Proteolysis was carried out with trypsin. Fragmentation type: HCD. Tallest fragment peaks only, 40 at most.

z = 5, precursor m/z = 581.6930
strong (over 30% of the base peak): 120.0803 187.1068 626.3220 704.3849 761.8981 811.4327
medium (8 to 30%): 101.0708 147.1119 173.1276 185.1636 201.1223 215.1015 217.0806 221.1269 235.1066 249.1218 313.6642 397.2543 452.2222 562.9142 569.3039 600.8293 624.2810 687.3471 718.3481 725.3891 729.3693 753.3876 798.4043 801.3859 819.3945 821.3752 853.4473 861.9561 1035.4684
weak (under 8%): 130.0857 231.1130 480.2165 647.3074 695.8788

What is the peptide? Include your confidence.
{"DVFREATTDFTVDSRPLTQVGGDHIK": "very strong, 99%"}

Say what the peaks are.
y1 +K at 147.1119, y3 +HI at 397.2543, y5 +GD at 569.3039, y6 +G at 626.3220, y6^2 at 313.6642, y7 +V at 725.3891, y8 +Q at 853.4473, y13^2 at 704.3849, y14^2 +D at 761.8981, y15^2 +V at 811.4327, y16^2 +T at 861.9561, y21^3 at 753.3876, b2 +DV at 215.1015, b5 +FRE at 647.3074, b6 +A at 718.3481, b7 +T at 819.3945, b9 +TD at 1035.4684, y1-NH3 at 130.0857, b7-H2O at 801.3859, a2 at 187.1068, TV-CO internal at 173.1276, TV internal at 201.1223, TD internal at 217.0806, FT-CO internal at 221.1269, FT-H2O internal at 231.1130, FT internal at 249.1218, Q immonium at 101.0708, F immonium at 120.0803